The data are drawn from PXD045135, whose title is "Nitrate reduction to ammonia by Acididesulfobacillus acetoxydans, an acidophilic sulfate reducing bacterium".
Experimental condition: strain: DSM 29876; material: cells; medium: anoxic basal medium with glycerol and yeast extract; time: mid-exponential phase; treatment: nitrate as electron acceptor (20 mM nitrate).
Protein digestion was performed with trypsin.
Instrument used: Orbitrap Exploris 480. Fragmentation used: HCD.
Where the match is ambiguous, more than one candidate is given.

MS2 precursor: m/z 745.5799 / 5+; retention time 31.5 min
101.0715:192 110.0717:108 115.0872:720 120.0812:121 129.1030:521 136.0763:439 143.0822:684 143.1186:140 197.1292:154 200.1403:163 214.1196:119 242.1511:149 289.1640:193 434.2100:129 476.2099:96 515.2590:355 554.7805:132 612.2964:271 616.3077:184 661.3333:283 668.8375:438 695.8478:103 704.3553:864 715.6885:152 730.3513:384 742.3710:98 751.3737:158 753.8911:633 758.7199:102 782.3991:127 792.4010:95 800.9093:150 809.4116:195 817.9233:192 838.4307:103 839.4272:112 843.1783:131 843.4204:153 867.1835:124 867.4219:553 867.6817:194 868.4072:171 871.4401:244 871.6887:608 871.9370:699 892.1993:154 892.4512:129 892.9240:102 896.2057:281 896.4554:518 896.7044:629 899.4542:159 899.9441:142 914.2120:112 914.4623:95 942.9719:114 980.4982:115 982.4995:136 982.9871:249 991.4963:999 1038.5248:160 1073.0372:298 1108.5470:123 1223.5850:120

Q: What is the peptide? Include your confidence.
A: AAVNEQTYKDFLAKYPSYQVALDQLHNTPENR
P(correct): 99%

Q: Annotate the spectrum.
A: immonium Q (101.07); immonium H (110.07); a_2 (115.09); immonium F (120.08); immonium Y (136.08); b_2 (143.08); int. AK (200.14); int. VN (214.12); b_3 (242.15); y_2 (289.16); y_7(2+) (434.21); y_4 (515.26); y_9(2+) (554.78); y_10(2+) (612.30); y_5 (616.31); y_17(3+) (661.33); y_11(2+) (668.84); y_12-17(2+) (695.85); y_12(2+) (704.36); y_18(3+) (715.69); y_6 (730.35); y_13(2+) (753.89); y_14-17(2+) (809.41); y_14(2+) (817.92); y_7 (867.42); b_15(2+) (871.94); y_15(2+) (899.45); y_16(2+) (942.97); y_8 (980.50); y_17-18(2+) (982.50); y_17-17(2+) (982.99); y_17(2+) (991.50); y_18(2+) (1073.04); y_9 (1108.55); y_10 (1223.59)

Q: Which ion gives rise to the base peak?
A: The ion y_17(2+) accounts for m/z 991.4963: the last 17 residues (PSYQVALDQLHNTPENR), charge 2+.

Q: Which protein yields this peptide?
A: Bacterial extracellular solute-binding protein (DEACI_1310, A0A8S0XVX2), residues 363 to 394.